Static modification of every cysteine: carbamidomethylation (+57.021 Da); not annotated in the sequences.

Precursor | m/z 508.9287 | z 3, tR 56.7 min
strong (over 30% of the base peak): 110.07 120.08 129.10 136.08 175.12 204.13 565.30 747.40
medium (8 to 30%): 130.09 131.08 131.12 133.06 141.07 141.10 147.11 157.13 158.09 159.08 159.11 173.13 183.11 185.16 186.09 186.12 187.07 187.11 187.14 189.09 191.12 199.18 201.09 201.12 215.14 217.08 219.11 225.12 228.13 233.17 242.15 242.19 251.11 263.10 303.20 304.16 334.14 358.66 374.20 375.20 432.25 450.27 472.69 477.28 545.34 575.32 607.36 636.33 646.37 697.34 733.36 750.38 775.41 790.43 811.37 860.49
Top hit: LKAFDAENADFVGK, 0.99
Mods: none; Formula: C69H105N17O22; Mass error: +1.5 ppm; Matched intensity: 42%; Bonds covered: 9 of 13; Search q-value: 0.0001; Protein: Giardin subunit gamma (P38413); Residues: 143-156; Taxon: Giardia intestinalis; Observed mass: 1523.764 Da; Stretches of unproven order: L1-K2, A3-D5, A6-E7
Peak annotations: 129.10 = y1-H2O, 120.08 = immonium F, 204.13 = y2, 565.30 = y5, 750.38 = y7, 147.11 = y1, 636.33 = y6, 450.27 = y4, 303.20 = y3, 130.09 = y1-NH3, 575.32 = b5, 186.12 = y2-H2O, 334.14 = internal AFD, 242.19 = b2, 733.36 = y7-NH3, 187.11 = y2-NH3, 697.34 = y13-H2O^2+
Apparently also in the isolation window: LQSETADKDAIISDLKER/4 at m/z 508.77, with 175.12 = y1, 242.15 = b2, 304.16 = y2, 432.25 = y3, 545.34 = y4, 747.40 = y6, 860.49 = y7

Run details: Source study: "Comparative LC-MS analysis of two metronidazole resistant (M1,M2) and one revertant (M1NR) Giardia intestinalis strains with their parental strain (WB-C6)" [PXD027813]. The sample comes from Giardia lamblia ATCC 50803. The protease used was trypsin. The instrument was Q Exactive Plus, and the fragmentation method was HCD.